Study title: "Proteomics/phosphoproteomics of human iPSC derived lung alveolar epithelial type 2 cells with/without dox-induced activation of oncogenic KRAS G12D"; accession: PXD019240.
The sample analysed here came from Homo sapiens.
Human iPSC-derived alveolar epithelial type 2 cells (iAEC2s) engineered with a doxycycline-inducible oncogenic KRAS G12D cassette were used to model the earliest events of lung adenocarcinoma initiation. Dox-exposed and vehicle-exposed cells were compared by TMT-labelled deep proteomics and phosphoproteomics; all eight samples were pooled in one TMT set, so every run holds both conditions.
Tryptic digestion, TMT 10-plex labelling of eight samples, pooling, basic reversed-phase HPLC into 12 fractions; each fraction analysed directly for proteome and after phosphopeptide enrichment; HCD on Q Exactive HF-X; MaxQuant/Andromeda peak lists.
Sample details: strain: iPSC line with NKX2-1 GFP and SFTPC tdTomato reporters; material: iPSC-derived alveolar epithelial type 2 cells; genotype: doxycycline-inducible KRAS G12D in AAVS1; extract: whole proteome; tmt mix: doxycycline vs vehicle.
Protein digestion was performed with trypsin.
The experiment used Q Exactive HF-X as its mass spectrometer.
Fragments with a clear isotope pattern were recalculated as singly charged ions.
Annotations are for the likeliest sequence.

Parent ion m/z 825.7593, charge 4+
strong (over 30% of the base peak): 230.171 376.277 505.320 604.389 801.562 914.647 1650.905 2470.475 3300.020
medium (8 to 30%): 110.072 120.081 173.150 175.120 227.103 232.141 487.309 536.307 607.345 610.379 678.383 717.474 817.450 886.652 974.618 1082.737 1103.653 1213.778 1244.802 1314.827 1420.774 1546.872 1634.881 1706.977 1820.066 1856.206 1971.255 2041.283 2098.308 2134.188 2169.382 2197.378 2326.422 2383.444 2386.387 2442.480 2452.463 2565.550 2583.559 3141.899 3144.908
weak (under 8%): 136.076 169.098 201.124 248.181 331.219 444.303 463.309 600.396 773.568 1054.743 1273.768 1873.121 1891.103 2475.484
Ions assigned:
169.098 int. PA
201.124 int. SL
230.171 tag ion
331.219 b1
376.277 y1
444.303 b2
487.309 y2-H2O
505.320 y2
604.389 y3
717.474 y4
773.568 a3
801.562 b3
886.652 a4
914.647 b4
974.618 y7
1054.743 a6
1082.737 b6
1103.653 y8
1213.778 b7
1314.827 b8
1856.206 b11
1873.121 y14
2041.283 b13
2098.308 b14
2169.382 a15
2197.378 b15
2326.422 b16
2383.444 b17
2386.387 y19
2442.480 a18
2452.463 b18-H2O
2470.475 b18
2565.550 b19-H2O
2583.559 b19
3300.020 parent
Suggested sequence: (tmt)-TLK(tmt)IPAMTIAK(tmt)NAGVEGSLIVEK(tmt)
ID confidence: very high, 99%
PTMs: a TMT 6/10/11-plex tag on the N-terminus, a TMT 6/10/11-plex tag on K3, a TMT 6/10/11-plex tag on K11 and a TMT 6/10/11-plex tag on K23
Chemical formula: C138[13C]16H267N31[15N]4O40S
Theoretical neutral mass: 3299.0073 Da
Mass error: +0.2 ppm
Explained intensity: 67%
Backbone bonds with an ion: 19 of 22
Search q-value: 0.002
Source protein: 60 kDa heat shock protein, mitochondrial (HSPD1, P10809)
Species: Homo sapiens
Residues whose order the peaks leave open: P5-A6, A10-K11, N12-A13